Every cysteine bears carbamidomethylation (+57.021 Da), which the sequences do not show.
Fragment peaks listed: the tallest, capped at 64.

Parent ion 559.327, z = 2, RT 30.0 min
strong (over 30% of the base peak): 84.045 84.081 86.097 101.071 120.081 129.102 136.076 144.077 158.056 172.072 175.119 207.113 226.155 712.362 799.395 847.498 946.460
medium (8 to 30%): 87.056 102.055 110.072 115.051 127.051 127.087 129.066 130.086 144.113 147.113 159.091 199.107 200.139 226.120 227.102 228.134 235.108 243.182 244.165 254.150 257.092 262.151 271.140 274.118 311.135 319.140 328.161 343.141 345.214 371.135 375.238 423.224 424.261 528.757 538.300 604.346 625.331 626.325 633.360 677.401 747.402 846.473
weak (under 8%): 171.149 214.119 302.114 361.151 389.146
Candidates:
  (+43.01)-NIGLGFKTPK	likely, 75%
Precursor neutral mass: 1116.639 Da
What each peak is:
Imm-K-17	84.081
Imm-L/I	86.097
Imm-N	87.056
Imm-F	120.081
y1-18	129.102
y1-17	130.086
y1	147.113
b1	158.056
y2-18	226.155
internal GLG	228.134
y2	244.165
b2	271.140
b3-17	311.135
b3	328.161
y3	345.214
y6	677.401
y8	847.498

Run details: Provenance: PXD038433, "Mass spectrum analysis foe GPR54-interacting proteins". The sample under study is from Mus musculus. Sample details: strain: RAW264.7; material: macrophage cell line whole-cell lysate; time: 20 minutes; extract: anti-Gpr54 immunoprecipitation, on-bead tryptic digest. The protease used was trypsin. The fragmentation method was HCD, and the measurements were made on Q Exactive.